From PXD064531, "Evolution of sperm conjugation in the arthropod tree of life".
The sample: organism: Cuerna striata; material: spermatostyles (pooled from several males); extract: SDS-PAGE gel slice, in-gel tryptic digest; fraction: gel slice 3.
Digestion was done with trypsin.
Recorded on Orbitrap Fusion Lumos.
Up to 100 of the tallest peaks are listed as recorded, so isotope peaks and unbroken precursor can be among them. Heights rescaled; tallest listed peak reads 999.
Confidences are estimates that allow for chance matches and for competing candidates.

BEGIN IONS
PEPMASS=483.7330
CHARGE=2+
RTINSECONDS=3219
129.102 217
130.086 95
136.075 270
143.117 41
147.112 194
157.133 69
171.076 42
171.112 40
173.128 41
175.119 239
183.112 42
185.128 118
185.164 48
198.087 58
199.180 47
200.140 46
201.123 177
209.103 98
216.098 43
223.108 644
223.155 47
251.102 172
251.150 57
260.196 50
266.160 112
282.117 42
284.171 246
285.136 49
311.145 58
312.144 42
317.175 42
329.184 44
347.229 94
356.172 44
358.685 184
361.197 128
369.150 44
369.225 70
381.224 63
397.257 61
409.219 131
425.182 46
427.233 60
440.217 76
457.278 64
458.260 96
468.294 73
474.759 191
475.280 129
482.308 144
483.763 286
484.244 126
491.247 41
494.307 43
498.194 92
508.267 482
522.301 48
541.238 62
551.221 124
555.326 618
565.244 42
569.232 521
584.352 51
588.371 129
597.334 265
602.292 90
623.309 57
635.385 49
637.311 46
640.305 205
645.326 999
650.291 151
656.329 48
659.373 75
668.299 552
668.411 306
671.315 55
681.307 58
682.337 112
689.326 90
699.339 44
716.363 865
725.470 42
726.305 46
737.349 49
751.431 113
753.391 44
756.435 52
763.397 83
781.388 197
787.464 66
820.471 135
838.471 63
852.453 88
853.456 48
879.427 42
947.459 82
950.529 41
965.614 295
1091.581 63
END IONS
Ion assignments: 645.326 (y4), 716.363 (y5), 223.108 (a2), 508.267 (y3), 136.075 (imm(Y)), 175.119 (y1), 358.685 (y5++), 251.102 (b2), 361.197 (y2), 440.217 (y6++), 356.172 (int. AHF), 699.339 (y5-NH3), 879.427 (y6)
Peptide: SYAHFWR - 0.99
Error: +0.7 ppm; Intensity explained: 31%; Cleavages seen: 6 of 6; Stretches of unproven order: none
Probably mixed in: GSHSEAVLISALHK/3 at m/z 483.60, with 147.112 (y1), 284.171 (y2), 369.150 (b4), 397.257 (y3), 468.294 (y4), 498.194 (b5), 555.326 (y5), 569.232 (b6), 668.299 (b7), 668.411 (y6), 781.388 (b8)